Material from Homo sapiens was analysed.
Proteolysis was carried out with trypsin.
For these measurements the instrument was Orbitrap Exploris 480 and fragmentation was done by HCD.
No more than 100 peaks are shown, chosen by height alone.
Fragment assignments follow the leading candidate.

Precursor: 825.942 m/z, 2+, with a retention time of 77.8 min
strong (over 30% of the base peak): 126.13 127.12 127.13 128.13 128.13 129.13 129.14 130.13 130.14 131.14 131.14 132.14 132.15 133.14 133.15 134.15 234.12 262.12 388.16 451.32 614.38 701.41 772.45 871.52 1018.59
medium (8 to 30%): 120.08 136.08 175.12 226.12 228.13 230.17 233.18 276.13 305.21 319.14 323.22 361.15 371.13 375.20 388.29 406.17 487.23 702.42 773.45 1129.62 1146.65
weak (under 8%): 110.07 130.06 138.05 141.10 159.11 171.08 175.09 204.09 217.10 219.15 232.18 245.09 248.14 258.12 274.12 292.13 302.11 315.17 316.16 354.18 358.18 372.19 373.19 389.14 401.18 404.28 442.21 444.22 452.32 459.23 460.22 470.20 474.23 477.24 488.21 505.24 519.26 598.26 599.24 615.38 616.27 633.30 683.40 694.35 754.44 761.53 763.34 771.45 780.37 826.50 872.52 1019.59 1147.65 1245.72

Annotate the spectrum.
ion	m/z
imm. F	120.08
tag reporter	126.13
tag reporter	127.12
tag reporter	127.13
tag reporter	128.13
tag reporter	128.13
tag reporter	129.13
tag reporter	129.14
tag reporter	130.13
tag reporter	130.14
tag reporter	131.14
tag reporter	131.14
tag reporter	132.14
tag reporter	132.15
tag reporter	133.14
tag reporter	133.15
tag reporter	134.15
imm. Y	136.08
internal-VQ	228.13
a2	234.12
b2-17	245.09
internal-QF-28	248.14
b2	262.12
internal-FGS-18	274.12
internal-QF	276.13
internal-FGS	292.13
b3-17	302.11
tag ion	305.21
internal-SVQ	315.17
b3	319.14
internal-GSVQ	372.19
internal-VQF	375.20
b4-18	388.16
b4-17	389.14
b4	406.17
y1	451.32
y1 M+1	452.32
a5	477.24
b5-18	487.23
b5-17	488.21
b5	505.24
y2	614.38
y2 M+1	615.38
b6-17	616.27
b6	633.30
y3-18	683.40
y3	701.41
y3 M+1	702.42
y4-18	754.44
b7-17	763.34
y4	772.45
y4 M+1	773.45
b7	780.37
y5	871.52
y5 M+1	872.52
y6	1018.59
y6 M+1	1019.59
y7-17	1129.62
y7	1146.65
y7 M+1	1147.65
y8	1245.72

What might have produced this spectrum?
{"NFGSVQFVASYK[+304.2071]": "99%"}

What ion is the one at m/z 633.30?
m/z 633.30 is labelled b6, which refers to the first 6 residues (NFGSVQ), charge 1+.